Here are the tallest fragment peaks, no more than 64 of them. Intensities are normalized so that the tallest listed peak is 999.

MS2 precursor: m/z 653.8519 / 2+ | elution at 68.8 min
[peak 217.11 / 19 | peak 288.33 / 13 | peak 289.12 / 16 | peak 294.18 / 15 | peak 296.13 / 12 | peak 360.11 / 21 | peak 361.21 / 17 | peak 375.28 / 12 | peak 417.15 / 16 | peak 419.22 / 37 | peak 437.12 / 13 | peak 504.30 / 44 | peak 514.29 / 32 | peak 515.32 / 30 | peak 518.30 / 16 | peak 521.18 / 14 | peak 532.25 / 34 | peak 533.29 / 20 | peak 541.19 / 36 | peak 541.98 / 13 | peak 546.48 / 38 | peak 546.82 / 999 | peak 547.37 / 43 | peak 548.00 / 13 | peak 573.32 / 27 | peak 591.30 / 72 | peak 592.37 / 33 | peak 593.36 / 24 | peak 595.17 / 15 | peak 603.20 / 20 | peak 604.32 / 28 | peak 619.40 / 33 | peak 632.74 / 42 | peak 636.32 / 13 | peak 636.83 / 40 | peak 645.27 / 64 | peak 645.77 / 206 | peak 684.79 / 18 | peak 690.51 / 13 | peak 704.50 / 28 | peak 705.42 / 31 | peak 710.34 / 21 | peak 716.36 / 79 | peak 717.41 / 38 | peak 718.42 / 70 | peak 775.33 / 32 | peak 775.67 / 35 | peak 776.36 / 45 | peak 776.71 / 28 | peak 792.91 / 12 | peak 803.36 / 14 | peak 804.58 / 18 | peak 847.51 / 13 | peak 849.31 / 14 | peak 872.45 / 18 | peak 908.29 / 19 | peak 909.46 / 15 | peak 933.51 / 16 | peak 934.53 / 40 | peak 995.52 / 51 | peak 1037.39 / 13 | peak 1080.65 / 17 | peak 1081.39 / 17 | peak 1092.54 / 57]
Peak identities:
y5 591.30
y6 704.50
b5 532.25
b6 603.20
b7 716.36
y5-H2O 573.32
b5-H2O 514.29
parent-NH3^2 645.77
y5 iso1 592.37
b7 iso1 717.41
Candidates, best first:
* IIM[+15.9949]SAALSSELR 0.90
PTMs: oxidation on M3
Chemical formula: C55H99N15O19S
Calculated mass: 1305.6962 Da
Error: -5.3 ppm
Bonds covered: 3 of 11
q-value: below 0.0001
Protein's organism: Prymnesium parvum
Observed mass: 1305.689 Da
Order not shown by the fragments: I1-A5, S8-R12

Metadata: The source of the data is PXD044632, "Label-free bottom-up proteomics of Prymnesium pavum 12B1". Sampled organism(s): Prymnesium parvum. The peptides result from digestion with trypsin. Fragmentation was carried out by CID, with Orbitrap Fusion as the instrument. Fragment masses are of low resolution, good to about 0.5 m/z.